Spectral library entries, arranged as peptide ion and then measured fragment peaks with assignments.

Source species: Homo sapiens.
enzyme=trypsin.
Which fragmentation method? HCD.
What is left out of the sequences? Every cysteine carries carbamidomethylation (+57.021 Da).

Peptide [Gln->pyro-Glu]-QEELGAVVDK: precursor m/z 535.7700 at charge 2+
588.335 10000 <y6>
299.061 5752
361.206 4331 <y3>
262.139 3188 <y2>
241.082 3054 <b2>
370.125 2725 <b3>
460.275 2424 <y4>
540.229 2111 <b5>
701.416 2104 <y7>
415.037 1962
120.081 1401
531.312 1025 <y5>
133.086 1001
341.109 981
381.179 915
167.056 913
147.113 892 <y1>
201.124 858
175.119 726
213.087 709 <a2>
129.102 674 <y1-H2O>
778.522 662
517.292 634
522.229 632
359.027 592
239.095 572
197.130 564
228.135 530 <GAV internal>
379.629 507
475.167 505
555.184 500
438.202 495
244.130 433 <y2-H2O>
143.071 430
130.086 411 <y1-NH3>
194.638 407
246.947 395
187.070 324
130.051 310
161.548 282
158.493 266
131.474 255
ID confidence: very high

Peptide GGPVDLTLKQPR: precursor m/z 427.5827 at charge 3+
129.103 10000
528.326 5186 <y4>
169.134 4546
175.119 4080 <y1>
742.455 3599 <y6>
312.155 3379 <PVD internal>
120.081 3296
272.172 3171 <y2>
400.231 3154 <y3>
641.411 2988 <y5>
201.123 2793
199.181 2334
110.072 1873
494.273 1769
970.571 1704 <y8>
736.416 1703
197.129 1698
136.076 1560
227.175 1543
535.322 1531 <y9++>
399.226 1459
127.087 1333
371.732 1333 <y6++>
622.329 1282
203.121 1261
485.790 1259 <y8++>
855.537 1238 <y7>
735.416 1188
865.455 1161
173.129 1138
115.051 1113 <b2>
229.119 1049
393.226 1006
255.145 964 <y2-NH3>
187.144 957
226.118 760
425.240 759 <PVDL internal>
155.081 685
305.161 682
541.313 680
215.139 673
215.103 670
389.567 657 <y10+++>
242.186 607
104.053 606
212.103 602 <b3>
330.167 597 <DLT internal>
130.086 591
508.276 589
183.113 586
608.357 558
173.092 555
101.071 546 <imm(Q)>
112.087 534 <imm(R-NH3)>
141.102 531
185.092 528
143.118 508
240.134 508
264.666 508 <y4++>
187.108 492
971.560 490
322.188 484
147.112 466
158.102 432
ID confidence: very high